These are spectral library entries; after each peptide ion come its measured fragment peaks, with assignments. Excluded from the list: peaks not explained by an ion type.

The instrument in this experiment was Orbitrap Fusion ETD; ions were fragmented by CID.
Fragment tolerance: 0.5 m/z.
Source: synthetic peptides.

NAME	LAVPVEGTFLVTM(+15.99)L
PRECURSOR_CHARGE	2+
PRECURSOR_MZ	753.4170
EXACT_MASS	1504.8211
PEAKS
279.06; 84 y2
284.15; 156 b3
380.14; 513 y3
381.23; 121 b4
479.19; 160 y4
480.29; 294 b5
592.29; 150 y5
609.36; 254 b6
739.31; 259 y6
744.42; 439 precursor-H2O^2+
767.40; 107 b8
897.46; 213 y8
914.48; 168 b9
1026.49; 561 y9
1126.61; 999 b11
1127.58; 296 b11 isotope
1222.58; 857 y11
1223.56; 244 y11 isotope
1227.59; 153 b12
Posterior probability: 99%

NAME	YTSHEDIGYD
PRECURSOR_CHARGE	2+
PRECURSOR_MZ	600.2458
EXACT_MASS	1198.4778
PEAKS
297.10; 129 y2
354.08; 177 y3
467.16; 81 y4
524.85; 366 b9-H2O^2+
533.84; 999 b9^2+
582.27; 462 y5
583.22; 118 y5 isotope
590.98; 466 precursor-H2O^2+
733.24; 114 b6
828.31; 101 b7-H2O
846.30; 559 b7
847.31; 110 b7 isotope
903.35; 522 b8
904.37; 108 b8 isotope
935.34; 86 y8
1066.36; 179 b9
Posterior probability: 99%

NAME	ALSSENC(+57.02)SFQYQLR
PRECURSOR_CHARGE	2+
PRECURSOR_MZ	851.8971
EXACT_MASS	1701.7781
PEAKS
288.16; 181 y2
416.25; 743 y3
417.21; 166 y3 isotope
471.16; 154 y7^2+ or b5-NH3
579.26; 999 y4
580.27; 240 y4 isotope
584.20; 157 b6-H2O
707.32; 608 y5
708.30; 282 y5 isotope
716.50; 318 y11^2+
745.30; 166 b7-NH3
760.00; 789 y12^2+
762.25; 151 b7
816.42; 155 y13^2+
842.66; 528 precursor-H2O^2+
941.46; 571 y7
942.43; 357 y7 isotope
1101.45; 364 y8
1102.46; 293 y8 isotope
1124.38; 282 b10
1125.39; 162 b10 isotope
1215.47; 554 y9
1216.47; 382 y9 isotope
1270.43; 196 b11-NH3
1287.47; 434 b11
1288.44; 260 b11 isotope
1528.63; 169 b13
Posterior probability: 99%